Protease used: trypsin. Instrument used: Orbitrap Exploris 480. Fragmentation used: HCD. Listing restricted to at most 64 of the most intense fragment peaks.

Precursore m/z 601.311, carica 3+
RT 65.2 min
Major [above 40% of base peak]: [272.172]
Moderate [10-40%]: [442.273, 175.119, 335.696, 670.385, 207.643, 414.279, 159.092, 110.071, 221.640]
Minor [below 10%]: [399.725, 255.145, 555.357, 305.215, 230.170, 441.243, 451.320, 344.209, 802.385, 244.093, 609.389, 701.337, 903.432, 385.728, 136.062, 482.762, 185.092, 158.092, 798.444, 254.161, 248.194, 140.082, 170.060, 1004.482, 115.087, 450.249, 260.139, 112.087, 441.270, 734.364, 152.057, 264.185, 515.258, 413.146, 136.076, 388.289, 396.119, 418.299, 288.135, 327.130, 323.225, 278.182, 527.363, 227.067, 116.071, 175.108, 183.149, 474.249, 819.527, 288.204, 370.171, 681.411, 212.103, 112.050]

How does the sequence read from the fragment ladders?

The 3+ precursor at m/z 601.311 corresponds to a neutral mass of 1800.911 Da.

Start at 19.018 (water plus a proton) and follow the y series from the C-terminus:
y1 175.119: +156.101 = R
y2 272.172: +97.053 = P
y4 515.258: +243.086 = perhaps D + Q, or E + N, or G + W (order unknown)
y5 701.337: +186.079 = W
y6 802.385: +101.048 = T
y7 903.432: +101.047 = T
y8 1004.482: +101.050 = T
Between the last y ion and the whole peptide (MH+): 797.44 = a gap, not read here

b ladder (N-terminus first), start = proton (1.007):
b1 442.273: +441.266 = H with the terminal +304.21
b2 555.357: +113.084 = L/I
b3 670.385: +115.028 = D
b4 798.444: +128.059 = Q

That gives (+304.21)-HLDQTTTW[gap 243.086]PR; these steps do not settle the rest. Mass does not tell L from I, so L stands for either.

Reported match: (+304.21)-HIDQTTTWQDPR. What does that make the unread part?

243.086 Da is QD, whose residues add up to 243.086.
The peptide's calculated mass is 1800.908 Da.

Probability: 0.99
Annotated peaks: 175.119 = y1, 272.172 = y2, 515.258 = y4, 701.337 = y5, 802.385 = y6, 903.432 = y7, 1004.482 = y8, 442.273 = b1, 221.640 = b1++, 555.357 = b2, 278.182 = b2++, 670.385 = b3, 335.696 = b3++, 798.444 = b4, 399.725 = b4++, 450.249 = b5++, 158.092 = y1-NH3, 254.161 = y2-H2O, 255.145 = y2-NH3, 370.171 = y3-NH3, 441.243 = b5-H2O++, 414.279 = a1, 527.363 = a2, 244.093 = int(DQ), 260.139 = int(TW-CO), 288.135 = int(TW), 110.071 = imm H, 112.087 = imm R-NH3, 159.092 = imm W, 305.215 = cleaved tag